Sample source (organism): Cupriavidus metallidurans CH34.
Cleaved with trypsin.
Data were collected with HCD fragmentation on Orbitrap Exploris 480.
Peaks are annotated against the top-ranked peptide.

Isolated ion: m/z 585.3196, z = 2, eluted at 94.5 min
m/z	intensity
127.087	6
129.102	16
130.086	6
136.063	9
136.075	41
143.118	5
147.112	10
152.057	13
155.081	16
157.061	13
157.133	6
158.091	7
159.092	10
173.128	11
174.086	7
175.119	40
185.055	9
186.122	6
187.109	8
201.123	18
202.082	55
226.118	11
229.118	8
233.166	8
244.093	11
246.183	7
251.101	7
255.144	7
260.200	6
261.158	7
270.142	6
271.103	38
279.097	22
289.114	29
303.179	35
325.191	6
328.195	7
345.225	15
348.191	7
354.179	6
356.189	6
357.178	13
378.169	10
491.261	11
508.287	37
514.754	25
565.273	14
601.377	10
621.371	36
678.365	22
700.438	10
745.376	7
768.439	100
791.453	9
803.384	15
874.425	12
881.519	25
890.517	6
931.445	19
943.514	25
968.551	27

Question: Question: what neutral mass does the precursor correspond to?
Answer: 1168.625 Da, i.e. (m/z − 1.00728) × 2.

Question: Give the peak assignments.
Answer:
  175.119 y1
  345.225 y3
  508.287 y4
  621.371 y5
  768.439 y6
  881.519 y7
  968.551 y8
  202.082 b2
  289.114 b3
  158.091 y1-NH3
  328.195 y3-NH3
  491.261 y4-NH3
  185.055 b2-NH3
  271.103 b3-H2O
  174.086 a2
  173.128 internal SL-CO
  201.123 internal SL
  233.166 internal LF-CO
  261.158 internal LF
  348.191 internal SLF
  136.075 imm Y

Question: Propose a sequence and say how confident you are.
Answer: SNSLFIYGIR (confident, 99%)

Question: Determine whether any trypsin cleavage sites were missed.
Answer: The peptide contains none.

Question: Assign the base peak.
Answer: The signal at m/z 768.439 corresponds to y6, namely the last 6 residues (FIYGIR), charge 1+.

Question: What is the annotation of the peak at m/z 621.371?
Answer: mz=621.371; ion=y5; description=the last 5 residues (IYGIR), charge 1+